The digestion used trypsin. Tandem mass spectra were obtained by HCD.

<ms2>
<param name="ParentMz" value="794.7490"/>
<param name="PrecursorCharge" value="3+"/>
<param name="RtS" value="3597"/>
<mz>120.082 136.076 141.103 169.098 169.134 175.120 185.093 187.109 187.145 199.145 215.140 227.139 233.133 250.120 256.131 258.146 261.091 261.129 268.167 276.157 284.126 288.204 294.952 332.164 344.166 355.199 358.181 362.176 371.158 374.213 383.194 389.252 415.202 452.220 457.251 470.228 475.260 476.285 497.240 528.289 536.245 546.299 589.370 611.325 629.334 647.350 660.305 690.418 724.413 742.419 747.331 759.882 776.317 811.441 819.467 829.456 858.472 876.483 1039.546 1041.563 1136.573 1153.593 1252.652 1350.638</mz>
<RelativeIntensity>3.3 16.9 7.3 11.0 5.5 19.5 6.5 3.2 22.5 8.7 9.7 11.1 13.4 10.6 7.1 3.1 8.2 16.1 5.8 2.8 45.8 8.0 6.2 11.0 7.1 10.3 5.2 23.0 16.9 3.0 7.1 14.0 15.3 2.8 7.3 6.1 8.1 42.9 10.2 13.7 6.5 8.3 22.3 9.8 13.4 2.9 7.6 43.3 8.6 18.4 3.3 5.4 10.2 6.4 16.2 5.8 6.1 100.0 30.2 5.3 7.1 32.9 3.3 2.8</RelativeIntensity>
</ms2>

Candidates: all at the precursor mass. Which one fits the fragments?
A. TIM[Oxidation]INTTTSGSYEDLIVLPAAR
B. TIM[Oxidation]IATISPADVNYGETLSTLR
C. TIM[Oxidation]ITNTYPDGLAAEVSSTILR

B, that is, TIM[Oxidation]IATISPADVNYGETLSTLR. Per candidate, the matched b and y ions number 4 for A, 16 for B and 6 for C.

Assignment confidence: 99%
What each peak is: 136.076 = imm. Y, 141.103 = int(PA-CO), 169.098 = int(PA), 175.120 = y1, 185.093 = int(SP), 187.145 = a2, 215.140 = b2, 233.133 = int(IM[Oxidation]-CO), 256.131 = int(SPA), 261.129 = int(IM[Oxidation]), 284.126 = int(PAD), 288.204 = y2, 332.164 = int(M[Oxidation]IA), 344.166 = b3-H2O, 362.176 = b3, 371.158 = int(SPAD), 374.213 = int(IM[Oxidation]I), 383.194 = int(PADV), 389.252 = y3, 457.251 = b4-H2O, 475.260 = b4, 476.285 = y4, 497.240 = int(PADVN), 528.289 = b5-H2O, 546.299 = b5, 589.370 = y5, 629.334 = b6-H2O, 647.350 = b6, 660.305 = int(PADVNY), 690.418 = y6, 742.419 = b7-H2O, 759.882 = y14-NH3++, 819.467 = y7, 829.456 = b8-H2O, 858.472 = y8-H2O, 876.483 = y8, 1039.546 = y9, 1136.573 = y10-NH3, 1153.593 = y10, 1252.652 = y11